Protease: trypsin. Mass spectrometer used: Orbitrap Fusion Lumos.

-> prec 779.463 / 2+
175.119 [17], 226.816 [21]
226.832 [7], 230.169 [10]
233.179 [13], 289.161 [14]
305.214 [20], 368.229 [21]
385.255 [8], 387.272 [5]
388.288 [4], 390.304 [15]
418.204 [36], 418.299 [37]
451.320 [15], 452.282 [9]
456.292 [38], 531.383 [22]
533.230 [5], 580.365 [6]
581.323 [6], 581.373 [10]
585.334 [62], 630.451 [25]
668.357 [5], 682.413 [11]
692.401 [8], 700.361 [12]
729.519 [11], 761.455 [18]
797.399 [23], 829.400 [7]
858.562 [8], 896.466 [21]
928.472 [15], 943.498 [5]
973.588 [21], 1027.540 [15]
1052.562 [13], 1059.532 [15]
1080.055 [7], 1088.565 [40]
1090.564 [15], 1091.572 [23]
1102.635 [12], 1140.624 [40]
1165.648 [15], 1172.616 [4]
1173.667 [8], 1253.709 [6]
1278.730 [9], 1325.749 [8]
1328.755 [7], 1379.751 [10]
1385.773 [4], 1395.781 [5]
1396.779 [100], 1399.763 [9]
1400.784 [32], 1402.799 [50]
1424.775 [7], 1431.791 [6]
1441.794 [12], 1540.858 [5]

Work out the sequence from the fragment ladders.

For precursor m/z 779.463 and charge 2+: neutral mass 1556.911 Da.

y ladder from the C-terminus, baseline water + proton = 19.018:
y1 175.119: +156.101 = R
y3 385.255: +210.136 = a gap that fits L/I + P (order open)
y4 456.292: +71.037 = A
y5 585.334: +129.042 = E
y6 700.361: +115.027 = D
y7 829.400: +129.039 = E
y8 928.472: +99.072 = V
y9 1027.540: +99.068 = V
y10 1140.624: +113.084 = L/I
Difference between MH+ and the last y ion: 417.29 = L/I with the terminal +304.21

Series: b; read from: N-terminus; start: a proton (1.007):
b1 418.299: +417.292 = L/I with the terminal +304.21
b2 531.383: +113.084 = L/I
b3 630.451: +99.068 = V
b4 729.519: +99.068 = V
b5 858.562: +129.043 = E
b6 973.588: +115.026 = D
b7 1102.635: +129.047 = E
b8 1173.667: +71.032 = A
What remains between the final b ion and the whole peptide (MH+, less water)? 366.24 = an unresolved gap

That gives (tmtpro)-LLVVEDEA[210.136]R; these steps do not settle the rest. Mass does not tell L from I, so L stands for either.

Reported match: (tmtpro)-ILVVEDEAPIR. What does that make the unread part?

- PI: calculated 210.137, observed 210.136
The whole peptide comes to 1556.910 Da, against 1556.911 measured.

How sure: confident
Annotation:
y_5 585.334
y_10 1140.624
y_4 456.292
b_1 418.299
b_3 630.451
b_2 531.383
y_3-17 368.229
b_6 973.588
tag ion 305.214
y_1 175.119
y_9 1027.540
a_1 390.304
y_8 928.472
b_7 1102.635
y_6 700.361
b_4 729.519
y_3 385.255
b_5 858.562
b_8 1173.667
y_7 829.400
Likely interfering peptide: (tmtpro)-FESEVYILSK(tmtpro)DEGGR, 3+, precursor 779.76. Ions: y_3 289.161, y_4 418.204, y_5 533.230, b_2 581.323, b_3 668.357, b_4 797.399, b_5 896.466, y_7 1052.562, b_6 1059.532, y_8 1165.648, b_7 1172.616, y_9 1278.730, y_10 1441.794, y_11 1540.858